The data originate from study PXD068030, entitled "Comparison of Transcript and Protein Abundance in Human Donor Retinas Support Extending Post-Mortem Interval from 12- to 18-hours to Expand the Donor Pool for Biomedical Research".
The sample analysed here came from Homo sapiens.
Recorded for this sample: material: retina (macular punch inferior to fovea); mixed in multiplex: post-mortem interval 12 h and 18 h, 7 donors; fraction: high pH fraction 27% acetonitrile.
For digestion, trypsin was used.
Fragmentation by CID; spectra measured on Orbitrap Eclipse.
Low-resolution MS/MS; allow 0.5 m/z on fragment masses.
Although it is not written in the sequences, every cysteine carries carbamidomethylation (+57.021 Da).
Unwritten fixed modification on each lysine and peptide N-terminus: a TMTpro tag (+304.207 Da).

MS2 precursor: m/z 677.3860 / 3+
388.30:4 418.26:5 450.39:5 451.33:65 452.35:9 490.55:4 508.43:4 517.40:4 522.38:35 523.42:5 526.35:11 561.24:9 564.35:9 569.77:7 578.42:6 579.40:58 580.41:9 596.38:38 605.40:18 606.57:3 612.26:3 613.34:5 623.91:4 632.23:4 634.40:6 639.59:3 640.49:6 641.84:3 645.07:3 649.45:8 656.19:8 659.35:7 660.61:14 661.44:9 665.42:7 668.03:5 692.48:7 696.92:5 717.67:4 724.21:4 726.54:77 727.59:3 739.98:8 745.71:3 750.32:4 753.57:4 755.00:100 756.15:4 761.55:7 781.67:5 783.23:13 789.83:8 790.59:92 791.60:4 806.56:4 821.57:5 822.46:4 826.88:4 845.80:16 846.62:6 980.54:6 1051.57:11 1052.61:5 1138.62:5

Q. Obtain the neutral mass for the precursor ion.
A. 2029.136 Da, calculated as (m/z − 1.00728) × 3.

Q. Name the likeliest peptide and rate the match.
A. LVADNYASAELGAK (prob. 0.99)

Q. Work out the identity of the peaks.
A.
y1+ 451.33
y2+ 522.38
y3+ 579.40
y4+ 692.48
y5+ 821.57
b1+ 418.26
b6+ 980.54
b7+ 1051.57
b8+ 1138.62
b9++ 605.40
b11++ 726.54
b12++ 755.00
b13++ 790.59
b9-H2O++ 596.38
y1+ iso1 452.35
y2+ iso1 523.42
y3+ iso1 580.41
b7+ iso1 1052.61

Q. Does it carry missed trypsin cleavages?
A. Count: 0.

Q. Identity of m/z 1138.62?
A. The peak at m/z 1138.62 comes from b8+, that is, the first 8 residues (LVADNYAS), charge 1+.